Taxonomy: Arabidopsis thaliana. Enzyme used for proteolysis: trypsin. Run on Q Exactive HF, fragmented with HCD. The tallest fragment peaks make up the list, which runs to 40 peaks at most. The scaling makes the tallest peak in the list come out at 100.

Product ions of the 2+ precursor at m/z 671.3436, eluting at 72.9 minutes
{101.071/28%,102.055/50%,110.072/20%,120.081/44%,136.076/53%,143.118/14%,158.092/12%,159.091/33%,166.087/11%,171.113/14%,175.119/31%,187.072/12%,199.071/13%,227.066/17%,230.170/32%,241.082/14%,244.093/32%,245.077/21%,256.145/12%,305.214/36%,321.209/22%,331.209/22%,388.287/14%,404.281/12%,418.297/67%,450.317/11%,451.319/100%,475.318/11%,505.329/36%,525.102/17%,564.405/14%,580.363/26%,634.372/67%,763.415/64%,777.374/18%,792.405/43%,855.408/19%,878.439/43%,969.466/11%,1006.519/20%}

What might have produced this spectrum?
(+304.21)-LSEEDQAVF - 0.99

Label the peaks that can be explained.
418.297: b1
634.372: b3
763.415: b4
102.055: imm. E
120.081: imm. F
878.439: b5
305.214: intact tag
505.329: b2
101.071: imm. Q
166.087: y1

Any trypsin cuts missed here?
Zero.

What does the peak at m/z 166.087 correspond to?
m/z 166.087 represents y1, namely the last residue (F), charge 1+.